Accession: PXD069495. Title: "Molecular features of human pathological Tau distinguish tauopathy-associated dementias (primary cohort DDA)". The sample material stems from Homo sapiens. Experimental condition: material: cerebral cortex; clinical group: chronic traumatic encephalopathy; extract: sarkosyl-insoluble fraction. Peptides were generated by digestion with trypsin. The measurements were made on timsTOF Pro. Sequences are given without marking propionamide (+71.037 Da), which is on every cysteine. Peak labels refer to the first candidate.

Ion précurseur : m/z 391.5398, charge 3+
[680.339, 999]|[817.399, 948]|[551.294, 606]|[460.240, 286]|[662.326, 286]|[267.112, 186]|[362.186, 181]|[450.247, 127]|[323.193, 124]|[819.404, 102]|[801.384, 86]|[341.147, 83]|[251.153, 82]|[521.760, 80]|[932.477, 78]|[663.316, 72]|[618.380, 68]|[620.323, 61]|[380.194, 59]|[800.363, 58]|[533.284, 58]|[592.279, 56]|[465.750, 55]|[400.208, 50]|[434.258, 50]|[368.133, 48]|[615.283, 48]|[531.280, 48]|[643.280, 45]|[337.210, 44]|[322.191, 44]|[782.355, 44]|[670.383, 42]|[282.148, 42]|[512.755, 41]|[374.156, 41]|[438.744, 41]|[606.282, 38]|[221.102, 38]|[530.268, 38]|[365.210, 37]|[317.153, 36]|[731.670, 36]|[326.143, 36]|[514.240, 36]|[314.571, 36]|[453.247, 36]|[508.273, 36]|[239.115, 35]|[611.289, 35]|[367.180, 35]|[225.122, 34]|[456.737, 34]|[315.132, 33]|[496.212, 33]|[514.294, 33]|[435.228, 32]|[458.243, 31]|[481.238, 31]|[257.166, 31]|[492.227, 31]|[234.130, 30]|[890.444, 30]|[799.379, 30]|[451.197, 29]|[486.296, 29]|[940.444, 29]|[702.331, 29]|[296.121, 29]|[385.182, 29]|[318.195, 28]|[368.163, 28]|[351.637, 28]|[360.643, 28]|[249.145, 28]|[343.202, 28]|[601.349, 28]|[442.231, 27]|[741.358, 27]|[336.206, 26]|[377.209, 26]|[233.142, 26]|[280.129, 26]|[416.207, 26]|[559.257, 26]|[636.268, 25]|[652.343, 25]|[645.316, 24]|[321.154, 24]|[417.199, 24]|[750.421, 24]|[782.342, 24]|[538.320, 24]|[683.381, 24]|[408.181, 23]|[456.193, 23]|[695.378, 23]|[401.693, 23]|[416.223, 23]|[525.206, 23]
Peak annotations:
322.19 → y2
450.25 → y3
551.29 → y4
680.34 → y5
817.40 → y6
465.75 → y7++
530.27 → y8++
362.19 → b6++
533.28 → y4-H2O
662.33 → y5-H2O
663.32 → y5-NH3
799.38 → y6-H2O
800.36 → y6-NH3
456.74 → y7-H2O++
521.76 → y8-NH3++
225.12 → b2-H2O
239.12 → internal-HE-CO
251.15 → internal-LH
267.11 → internal-HE
380.19 → internal-ELH
Proposed peptides:
  IELHETQFR (firm)
Modified residues: none; Chemical formula: C52H81N15O16; Theoretical neutral mass: 1171.5986 Da; Cleavages seen: 7 of 8; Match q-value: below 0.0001; Organism: Homo sapiens; Residues whose order the peaks leave open: F8-R9